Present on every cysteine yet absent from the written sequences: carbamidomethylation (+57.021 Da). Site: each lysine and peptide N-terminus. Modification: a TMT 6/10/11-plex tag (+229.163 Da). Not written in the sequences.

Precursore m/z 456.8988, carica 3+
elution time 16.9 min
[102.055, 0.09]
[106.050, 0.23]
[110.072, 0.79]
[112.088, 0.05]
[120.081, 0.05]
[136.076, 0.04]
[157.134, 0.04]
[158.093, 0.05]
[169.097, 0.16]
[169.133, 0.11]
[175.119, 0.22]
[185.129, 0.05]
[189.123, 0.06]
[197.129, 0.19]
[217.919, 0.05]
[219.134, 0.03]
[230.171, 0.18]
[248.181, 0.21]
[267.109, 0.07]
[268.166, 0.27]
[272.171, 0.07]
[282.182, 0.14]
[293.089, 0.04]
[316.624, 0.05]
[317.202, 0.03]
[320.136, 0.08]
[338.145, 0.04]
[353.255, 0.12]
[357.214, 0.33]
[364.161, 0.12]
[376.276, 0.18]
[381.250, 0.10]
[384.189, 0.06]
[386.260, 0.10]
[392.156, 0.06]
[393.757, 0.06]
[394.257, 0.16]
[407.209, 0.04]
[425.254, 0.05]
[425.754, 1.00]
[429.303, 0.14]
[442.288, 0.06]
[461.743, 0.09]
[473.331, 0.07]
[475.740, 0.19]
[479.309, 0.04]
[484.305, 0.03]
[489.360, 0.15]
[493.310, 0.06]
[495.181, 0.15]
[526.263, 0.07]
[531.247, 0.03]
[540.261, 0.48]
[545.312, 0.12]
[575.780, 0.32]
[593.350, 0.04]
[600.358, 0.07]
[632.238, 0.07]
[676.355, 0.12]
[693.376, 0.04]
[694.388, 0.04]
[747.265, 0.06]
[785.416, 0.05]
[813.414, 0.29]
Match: SVEMHHEALS (confident)
Modified residues: only the fixed ones
Monoisotopic mass: 1367.6706 Da
Precursor error: +2.9 ppm
Share of listed intensity explained: 36%
Backbone bonds with an ion: 8 of 9
Precursor neutral mass: 1367.675 Da
Peptide ends: one end was not made by the enzyme
Labelled peaks:
[102.055, 0.09] <imm E>
[106.050, 0.23] <y1>
[110.072, 0.79] <imm H>
[112.088, 0.05] <?>
[120.081, 0.05] <?>
[136.076, 0.04] <?>
[157.134, 0.04] <?>
[158.093, 0.05] <?>
[169.097, 0.16] <?>
[169.133, 0.11] <?>
[175.119, 0.22] <?>
[185.129, 0.05] <?>
[189.123, 0.06] <?>
[197.129, 0.19] <?>
[217.919, 0.05] <?>
[219.134, 0.03] <y2>
[230.171, 0.18] <whole tag>
[248.181, 0.21] <?>
[267.109, 0.07] <?>
[268.166, 0.27] <?>
[272.171, 0.07] <?>
[282.182, 0.14] <?>
[293.089, 0.04] <?>
[316.624, 0.05] <?>
[317.202, 0.03] <b1>
[320.136, 0.08] <int. HEA-H2O>
[338.145, 0.04] <int. HEA>
[353.255, 0.12] <?>
[357.214, 0.33] <?>
[364.161, 0.12] <?>
[376.276, 0.18] <?>
[381.250, 0.10] <?>
[384.189, 0.06] <?>
[386.260, 0.10] <?>
[392.156, 0.06] <?>
[393.757, 0.06] <?>
[394.257, 0.16] <?>
[407.209, 0.04] <b5 2+>
[425.254, 0.05] <?>
[425.754, 1.00] <?>
[429.303, 0.14] <?>
[442.288, 0.06] <?>
[461.743, 0.09] <?>
[473.331, 0.07] <?>
[475.740, 0.19] <b6 2+>
[479.309, 0.04] <?>
[484.305, 0.03] <?>
[489.360, 0.15] <?>
[493.310, 0.06] <?>
[495.181, 0.15] <?>
[526.263, 0.07] <?>
[531.247, 0.03] <?>
[540.261, 0.48] <b7 2+>
[545.312, 0.12] <b3>
[575.780, 0.32] <b8 2+>
[593.350, 0.04] <?>
[600.358, 0.07] <?>
[632.238, 0.07] <?>
[676.355, 0.12] <b4>
[693.376, 0.04] <?>
[694.388, 0.04] <?>
[747.265, 0.06] <?>
[785.416, 0.05] <a5>
[813.414, 0.29] <b5>

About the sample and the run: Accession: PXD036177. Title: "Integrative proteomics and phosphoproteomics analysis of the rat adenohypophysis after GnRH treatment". The specimen is from Rattus norvegicus. Sample details: material: adenohypophysis; multiplexed conditions: negative control and GnRH (gonadorelin) treated. Cleaved with trypsin. How were the spectra acquired? On Q Exactive HF, using HCD.